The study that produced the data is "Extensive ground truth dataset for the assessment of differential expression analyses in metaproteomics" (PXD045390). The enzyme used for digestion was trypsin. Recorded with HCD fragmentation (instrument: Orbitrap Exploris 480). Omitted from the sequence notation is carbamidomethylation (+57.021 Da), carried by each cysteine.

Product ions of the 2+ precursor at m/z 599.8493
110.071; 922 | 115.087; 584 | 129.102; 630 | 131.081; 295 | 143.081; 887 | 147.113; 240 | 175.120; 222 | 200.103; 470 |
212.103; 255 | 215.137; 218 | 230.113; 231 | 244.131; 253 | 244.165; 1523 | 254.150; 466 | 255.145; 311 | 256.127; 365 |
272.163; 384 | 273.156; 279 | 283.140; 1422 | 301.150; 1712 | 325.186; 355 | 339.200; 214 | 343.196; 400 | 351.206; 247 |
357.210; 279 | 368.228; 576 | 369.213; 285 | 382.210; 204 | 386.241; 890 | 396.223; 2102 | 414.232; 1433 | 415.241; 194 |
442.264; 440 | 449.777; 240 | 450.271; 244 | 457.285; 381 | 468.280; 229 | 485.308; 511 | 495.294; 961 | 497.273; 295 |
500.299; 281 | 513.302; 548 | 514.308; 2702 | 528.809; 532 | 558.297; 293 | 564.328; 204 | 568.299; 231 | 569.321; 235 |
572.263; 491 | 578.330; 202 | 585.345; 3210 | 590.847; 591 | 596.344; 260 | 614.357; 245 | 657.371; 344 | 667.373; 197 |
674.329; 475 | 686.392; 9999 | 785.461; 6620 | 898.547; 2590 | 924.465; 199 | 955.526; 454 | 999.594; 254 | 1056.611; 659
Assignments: y1 +K (147.113), y2 +P (244.165), y4 +GR (457.285), y5 +G (514.308), y6 +A (585.345), y7 +T (686.392), y8 +V (785.461), y9 +L (898.547), y9²⁺ (449.777), y10 +T (999.594), y10²⁺ (500.299), y11 +G (1056.611), y11²⁺ (528.809), y12²⁺ +A (564.328), b2 +AA (143.081), b3 +G (200.103), b4 +T (301.150), b5 +L (414.232), b6 +V (513.302), b7 +T (614.357), b11 (955.526), y1-H2O (129.102), b4-H2O (283.140), b5-H2O (396.223), b6-H2O (495.294), b7-H2O (596.344), b8-H2O (667.373), a2 (115.087), a4 (273.156), a5 (386.241), a6 (485.308), parent-H2O²⁺ (590.847), internal-AGT-H2O (212.103), internal-TL (215.137), internal-AGT (230.113), internal-AGTL (343.196)
Call: AAGTLVTAGGRPK
Reliability: 0.99
Alternatives: n/a
Precursor mass error: +0.9 ppm
Explained intensity: 83%
Backbone bonds with an ion: 11 of 12
Precursor neutral mass: 1197.684 Da